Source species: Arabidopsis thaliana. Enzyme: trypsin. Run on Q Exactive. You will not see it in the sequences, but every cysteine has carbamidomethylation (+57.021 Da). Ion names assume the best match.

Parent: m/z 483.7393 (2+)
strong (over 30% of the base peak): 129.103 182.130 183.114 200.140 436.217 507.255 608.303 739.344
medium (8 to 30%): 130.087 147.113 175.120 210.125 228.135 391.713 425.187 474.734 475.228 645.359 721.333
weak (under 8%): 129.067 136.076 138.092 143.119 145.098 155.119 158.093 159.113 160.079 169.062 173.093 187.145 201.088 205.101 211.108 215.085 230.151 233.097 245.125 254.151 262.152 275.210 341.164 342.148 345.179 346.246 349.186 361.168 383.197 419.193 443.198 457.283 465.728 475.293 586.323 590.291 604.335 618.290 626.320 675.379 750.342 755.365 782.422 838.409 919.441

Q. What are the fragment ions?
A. 145.098 (int(TA-CO)), 158.093 (y1-NH3), 173.093 (int(TA)), 175.120 (y1), 200.140 (a2), 205.101 (int(MT-CO)), 210.125 (b2-H2O), 211.108 (b2-NH3), 215.085 (int(MT-H2O)), 228.135 (b2), 233.097 (int(MT)), 245.125 (y2-NH3), 262.152 (y2), 341.164 (b3-H2O), 342.148 (b3-NH3), 349.186 (y3), 361.168 (y7-H2O++), 419.193 (y4-NH3), 436.217 (y4), 443.198 (b4-NH3), 474.734 (prec-H2O++), 475.228 (prec-NH3++), 507.255 (y5), 590.291 (y6-H2O), 608.303 (y6), 618.290 (b6), 721.333 (y7-H2O), 739.344 (y7), 838.409 (y8)

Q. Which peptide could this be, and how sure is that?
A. {"QVMTASSSR": 0.99}

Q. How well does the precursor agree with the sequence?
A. The deviation from the calculated m/z of 483.7373 is +4.2 ppm.

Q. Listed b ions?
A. b2 and b6.

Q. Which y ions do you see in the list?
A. y1, y2, y3, y4, y5, y6, y7 and y8.

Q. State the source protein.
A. Emb2734 (AXX17_At5g19740, A0A178UQ41), residues 818 to 826 (not unique: other genes encoding it, 1).